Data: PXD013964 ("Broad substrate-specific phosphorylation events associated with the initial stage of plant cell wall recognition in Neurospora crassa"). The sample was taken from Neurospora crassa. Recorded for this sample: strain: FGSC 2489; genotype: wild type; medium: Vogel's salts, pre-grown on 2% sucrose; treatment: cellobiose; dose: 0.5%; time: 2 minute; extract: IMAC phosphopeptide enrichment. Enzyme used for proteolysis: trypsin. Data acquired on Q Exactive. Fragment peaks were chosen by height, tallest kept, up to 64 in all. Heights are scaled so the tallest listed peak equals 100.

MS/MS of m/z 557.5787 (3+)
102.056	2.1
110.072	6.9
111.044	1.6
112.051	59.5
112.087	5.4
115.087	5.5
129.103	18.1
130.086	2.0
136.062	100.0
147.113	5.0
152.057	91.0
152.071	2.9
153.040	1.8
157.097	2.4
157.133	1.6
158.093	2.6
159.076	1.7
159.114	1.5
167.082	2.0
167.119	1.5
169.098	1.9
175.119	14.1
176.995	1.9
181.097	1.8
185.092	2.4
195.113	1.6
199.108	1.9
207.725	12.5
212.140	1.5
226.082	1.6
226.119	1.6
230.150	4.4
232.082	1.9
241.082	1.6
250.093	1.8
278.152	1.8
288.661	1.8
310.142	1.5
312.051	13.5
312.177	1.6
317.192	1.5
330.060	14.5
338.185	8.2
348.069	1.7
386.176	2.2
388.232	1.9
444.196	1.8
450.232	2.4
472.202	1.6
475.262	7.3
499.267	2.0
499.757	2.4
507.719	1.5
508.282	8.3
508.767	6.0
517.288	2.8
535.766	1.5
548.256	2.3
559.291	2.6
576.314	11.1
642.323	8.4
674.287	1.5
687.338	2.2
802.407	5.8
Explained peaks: y1 at 175.119 | y3 at 317.192 | y4 at 388.232 | y5 at 475.262 | y6 at 576.314 | y6^2 at 288.661 | y8 at 802.407 | y9^2 at 450.232 | b2 at 230.150 | y1-NH3 at 158.093 | y6-NH3 at 559.291 | y7-H2O at 687.338 | b2-H2O at 212.140 | b6-H3PO4 at 674.287 | b7-H3PO4^2 at 386.176 | immonium E at 102.056 | immonium R-NH3 at 112.087
Best candidate: TKS(ph)PT(ph)PPPETSAAAR (90%)
Mods: phosphorylation on S3 and phosphorylation on T5 | Calculated mass: 1669.7114 Da | Matched intensity: 14% | From protein: S-adenosyl-L-methionine-dependent methyltransferase (NCU05842, Q7S5K1) | Location: 10-24 | Taxon: Neurospora crassa | Order not shown by the fragments: T1-K2, S3-P6, P8-E9